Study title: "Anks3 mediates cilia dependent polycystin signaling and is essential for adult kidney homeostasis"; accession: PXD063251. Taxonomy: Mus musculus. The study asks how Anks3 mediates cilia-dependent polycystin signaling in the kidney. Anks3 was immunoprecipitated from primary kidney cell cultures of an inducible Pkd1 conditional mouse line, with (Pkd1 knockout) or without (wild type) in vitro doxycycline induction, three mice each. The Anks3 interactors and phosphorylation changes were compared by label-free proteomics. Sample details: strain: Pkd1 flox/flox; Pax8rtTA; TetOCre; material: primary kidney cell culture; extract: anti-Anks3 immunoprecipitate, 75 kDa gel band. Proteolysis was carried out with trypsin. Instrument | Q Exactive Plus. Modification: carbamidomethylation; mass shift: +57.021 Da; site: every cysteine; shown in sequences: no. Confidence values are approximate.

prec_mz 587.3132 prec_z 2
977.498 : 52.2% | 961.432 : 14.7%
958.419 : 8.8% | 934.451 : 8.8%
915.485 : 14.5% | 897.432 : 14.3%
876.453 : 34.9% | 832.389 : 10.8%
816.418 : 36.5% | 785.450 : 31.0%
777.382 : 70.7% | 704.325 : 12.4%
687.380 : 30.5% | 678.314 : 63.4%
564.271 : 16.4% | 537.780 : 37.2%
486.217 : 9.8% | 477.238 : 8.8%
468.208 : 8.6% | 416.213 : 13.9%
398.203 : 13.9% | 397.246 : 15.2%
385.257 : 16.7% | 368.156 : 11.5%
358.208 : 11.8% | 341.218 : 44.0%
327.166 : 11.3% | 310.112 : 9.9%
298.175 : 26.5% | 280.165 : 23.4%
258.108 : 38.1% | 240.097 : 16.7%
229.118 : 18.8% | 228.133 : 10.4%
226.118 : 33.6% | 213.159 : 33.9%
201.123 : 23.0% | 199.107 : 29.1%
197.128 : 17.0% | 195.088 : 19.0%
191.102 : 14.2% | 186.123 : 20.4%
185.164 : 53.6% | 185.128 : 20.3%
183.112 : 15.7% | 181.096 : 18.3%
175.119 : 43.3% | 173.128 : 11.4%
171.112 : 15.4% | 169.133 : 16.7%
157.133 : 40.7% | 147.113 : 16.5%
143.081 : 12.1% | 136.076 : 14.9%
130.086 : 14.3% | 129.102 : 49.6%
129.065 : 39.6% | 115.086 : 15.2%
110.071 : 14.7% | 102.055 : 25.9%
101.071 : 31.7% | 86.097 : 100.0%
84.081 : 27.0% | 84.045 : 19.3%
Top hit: VPTVVNSTNSR - 99%
Mods: none
Formula: C48H84N16O18
Theoretical neutral mass: 1172.6149 Da
Cleavages seen: 8 of 10
Taxon: Mus musculus
Fragment assignments: 175.119 -> y1 | 477.238 -> y4 | 564.271 -> y5 | 678.314 -> y6 | 777.382 -> y7 | 876.453 -> y8 | 977.498 -> y9 | 537.780 -> y10^2+ | 197.128 -> b2 | 298.175 -> b3 | 397.246 -> b4 | 280.165 -> b3-18 | 169.133 -> a2